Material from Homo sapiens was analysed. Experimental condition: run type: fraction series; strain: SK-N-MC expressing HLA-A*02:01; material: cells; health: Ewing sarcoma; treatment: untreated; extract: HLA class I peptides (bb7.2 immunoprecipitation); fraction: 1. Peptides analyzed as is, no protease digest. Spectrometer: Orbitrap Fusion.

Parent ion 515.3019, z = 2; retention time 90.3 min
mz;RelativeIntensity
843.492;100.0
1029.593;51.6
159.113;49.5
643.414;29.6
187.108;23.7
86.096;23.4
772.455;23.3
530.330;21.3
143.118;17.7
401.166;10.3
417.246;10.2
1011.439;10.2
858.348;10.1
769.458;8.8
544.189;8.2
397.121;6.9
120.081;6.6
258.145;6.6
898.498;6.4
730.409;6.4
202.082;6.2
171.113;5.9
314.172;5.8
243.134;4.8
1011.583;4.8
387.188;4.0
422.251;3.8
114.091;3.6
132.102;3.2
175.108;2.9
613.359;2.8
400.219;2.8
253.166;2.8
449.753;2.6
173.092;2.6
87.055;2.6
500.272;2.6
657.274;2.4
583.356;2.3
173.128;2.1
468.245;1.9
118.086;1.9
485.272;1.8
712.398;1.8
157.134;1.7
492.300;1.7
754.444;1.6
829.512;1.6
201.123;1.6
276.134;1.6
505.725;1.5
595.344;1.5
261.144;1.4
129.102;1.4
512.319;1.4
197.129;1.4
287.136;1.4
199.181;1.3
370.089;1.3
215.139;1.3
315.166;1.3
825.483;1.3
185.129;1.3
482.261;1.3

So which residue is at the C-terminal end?
Leucine or isoleucine, written L/I.

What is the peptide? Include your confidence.
SVAELLREL (firm, 99%)

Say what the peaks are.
{"86.096": "imm(L/I)", "114.091": "y1-H2O+", "132.102": "y1+", "143.118": "internal VA-CO", "159.113": "a2+", "171.113": "internal VA", "187.108": "b2+", "243.134": "y2-H2O+", "258.145": "b3+", "261.144": "y2+", "314.172": "internal AEL", "387.188": "b4+", "400.219": "y3-NH3+", "417.246": "y3+", "422.251": "y7++", "449.753": "b8++", "482.261": "b5-H2O+", "500.272": "b5+", "512.319": "y4-H2O+", "530.330": "y4+", "595.344": "b6-H2O+", "613.359": "b6+", "643.414": "y5+", "754.444": "y6-H2O+", "769.458": "b7+", "772.455": "y6+", "825.483": "y7-H2O+", "843.492": "y7+", "898.498": "b8+", "1029.593": "prec+"}

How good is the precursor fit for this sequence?
The theoretical m/z is 515.3006, which gives an error of +2.6 ppm.

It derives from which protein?
DNA-directed RNA polymerase III subunit RPC4 (POLR3D, P05423), residues 250 to 258.

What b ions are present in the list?
b2, b3, b4, b5, b6, b7 and b8.